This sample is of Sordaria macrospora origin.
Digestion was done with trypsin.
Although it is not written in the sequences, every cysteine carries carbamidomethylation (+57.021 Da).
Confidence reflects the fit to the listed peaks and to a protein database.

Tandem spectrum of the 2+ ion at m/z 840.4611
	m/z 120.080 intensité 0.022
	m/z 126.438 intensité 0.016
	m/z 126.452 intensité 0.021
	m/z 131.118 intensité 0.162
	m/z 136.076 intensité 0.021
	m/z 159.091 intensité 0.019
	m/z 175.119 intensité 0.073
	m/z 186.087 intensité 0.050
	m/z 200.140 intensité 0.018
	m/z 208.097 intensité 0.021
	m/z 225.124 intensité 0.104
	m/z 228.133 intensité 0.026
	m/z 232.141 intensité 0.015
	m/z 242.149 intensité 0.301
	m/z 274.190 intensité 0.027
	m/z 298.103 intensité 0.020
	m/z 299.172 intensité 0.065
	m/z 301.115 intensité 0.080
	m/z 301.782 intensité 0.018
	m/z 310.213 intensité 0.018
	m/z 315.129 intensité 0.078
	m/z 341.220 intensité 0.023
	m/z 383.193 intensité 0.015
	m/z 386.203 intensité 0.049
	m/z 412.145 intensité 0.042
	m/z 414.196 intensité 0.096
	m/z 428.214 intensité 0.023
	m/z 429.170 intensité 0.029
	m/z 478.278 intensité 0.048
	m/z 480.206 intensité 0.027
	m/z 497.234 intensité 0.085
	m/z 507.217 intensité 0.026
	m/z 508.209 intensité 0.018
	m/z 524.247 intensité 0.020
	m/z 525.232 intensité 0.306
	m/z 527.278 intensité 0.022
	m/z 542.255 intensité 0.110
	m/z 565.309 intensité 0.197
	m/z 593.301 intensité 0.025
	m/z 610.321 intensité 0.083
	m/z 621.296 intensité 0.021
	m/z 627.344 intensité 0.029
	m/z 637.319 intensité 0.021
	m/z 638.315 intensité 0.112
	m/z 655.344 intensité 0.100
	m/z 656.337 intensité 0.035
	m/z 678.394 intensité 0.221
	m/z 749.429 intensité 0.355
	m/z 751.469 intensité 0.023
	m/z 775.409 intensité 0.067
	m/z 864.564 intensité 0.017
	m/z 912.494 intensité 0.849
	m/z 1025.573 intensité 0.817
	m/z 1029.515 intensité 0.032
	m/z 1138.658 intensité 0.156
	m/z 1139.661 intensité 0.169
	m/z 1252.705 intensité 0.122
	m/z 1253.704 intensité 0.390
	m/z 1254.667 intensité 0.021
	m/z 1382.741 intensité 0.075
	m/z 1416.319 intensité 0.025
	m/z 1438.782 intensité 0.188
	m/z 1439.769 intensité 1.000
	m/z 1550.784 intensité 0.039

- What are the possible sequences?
  1. IQGENIIYALSGFVR (0.99)

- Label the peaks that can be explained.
  120.080 [immonium F], 136.076 [immonium Y], 175.119 [y1], 186.087 [int QG], 200.140 [int NI-CO], 225.124 [b2-NH3], 228.133 [int NI], 242.149 [b2], 274.190 [y2], 299.172 [b3], 301.115 [int GEN], 315.129 [int QGE], 341.220 [int NII], 414.196 [int GENI], 428.214 [b4], 429.170 [int QGEN], 478.278 [y4], 524.247 [b5-H2O], 525.232 [b5-NH3], 542.255 [b5], 565.309 [y5], 627.344 [a6], 638.315 [b6-NH3], 655.344 [b6], 678.394 [y6], 749.429 [y7], 775.409 [y14-NH3++], 912.494 [y8], 1025.573 [y9], 1138.658 [y10], 1139.661 [y10 isotope], 1252.705 [y11]